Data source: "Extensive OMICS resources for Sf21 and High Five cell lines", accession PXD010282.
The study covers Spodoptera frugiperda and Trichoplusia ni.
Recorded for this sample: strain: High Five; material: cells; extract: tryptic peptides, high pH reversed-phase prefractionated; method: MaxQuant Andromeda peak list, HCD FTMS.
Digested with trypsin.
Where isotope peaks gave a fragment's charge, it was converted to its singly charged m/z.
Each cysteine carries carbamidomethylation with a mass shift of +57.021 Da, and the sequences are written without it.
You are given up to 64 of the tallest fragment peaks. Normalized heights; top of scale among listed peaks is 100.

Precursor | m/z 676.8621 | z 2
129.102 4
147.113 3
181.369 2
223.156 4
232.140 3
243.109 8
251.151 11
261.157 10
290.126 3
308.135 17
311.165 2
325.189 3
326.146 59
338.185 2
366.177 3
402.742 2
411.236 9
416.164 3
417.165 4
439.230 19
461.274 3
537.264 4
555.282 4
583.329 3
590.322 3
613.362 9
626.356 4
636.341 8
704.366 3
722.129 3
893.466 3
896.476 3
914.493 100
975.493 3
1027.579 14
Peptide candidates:
1. TSHLPINETVNK (0.99)
Modifications: none
Elemental formula: C58H97N17O20
Precursor error: +0.1 ppm
Bonds covered: 7 of 11
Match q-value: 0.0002
From protein: Leucine-rich repeat flightless-interacting protein 2 isoform X1 (LOC113504453, A0A7E5WP99)
Organism: Trichoplusia ni
Order not fixed by the main ion series: T1-H3, P5-I6, T9-V10
Ions assigned: 147.113 y1, 261.157 y2, 461.274 y4, 590.322 y5, 704.366 y6, 914.493 y8, 1027.579 y9, 326.146 b3, 439.230 b4, 325.189 b6++, 129.102 y1-H2O, 896.476 y8-H2O, 308.135 b3-H2O, 975.493 b9-H2O, 411.236 a4, 223.156 HL-CO internal, 251.151 HL internal, 338.185 SHL internal, 555.282 PINET internal